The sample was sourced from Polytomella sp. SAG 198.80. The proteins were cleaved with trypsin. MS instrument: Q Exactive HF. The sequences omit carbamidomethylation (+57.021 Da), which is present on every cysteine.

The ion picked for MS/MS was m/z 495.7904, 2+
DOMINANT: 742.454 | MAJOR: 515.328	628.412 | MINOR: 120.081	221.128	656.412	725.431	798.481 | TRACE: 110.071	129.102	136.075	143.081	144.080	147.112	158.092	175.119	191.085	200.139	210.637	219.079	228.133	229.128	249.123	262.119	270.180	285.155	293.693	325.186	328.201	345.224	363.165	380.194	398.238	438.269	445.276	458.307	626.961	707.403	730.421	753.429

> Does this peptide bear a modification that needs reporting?
No, none.

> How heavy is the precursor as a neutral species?
Applying (m/z − 1.00728) × 2 yields 989.566 Da.

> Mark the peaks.
y1 +R (175.119); y3 +VA (345.224); y4 +L (458.307); y5 +G (515.328); y6 +I (628.412); y7 +N (742.454); b2 +TF (249.123); b3 +N (363.165); y1-NH3 (158.092); y2-NH3 (229.128); y3-NH3 (328.201); y7-NH3 (725.431); a2 (221.128); int(NI-CO) (200.139); int(NI) (228.133); int(FN) (262.119); int(GLV) (270.180); int(NIG) (285.155); int(NIGL) (398.238); Imm-F (120.081)

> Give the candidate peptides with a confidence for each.
* TFNIGLVAR [0.99]

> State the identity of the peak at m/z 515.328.
Identity of m/z 515.328: y5 - the last 5 residues (GLVAR), charge 1+.

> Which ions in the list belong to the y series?
y1, y3, y4, y5, y6 and y7.

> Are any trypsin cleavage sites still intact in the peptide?
No site was missed.

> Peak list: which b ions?
b2 and b3.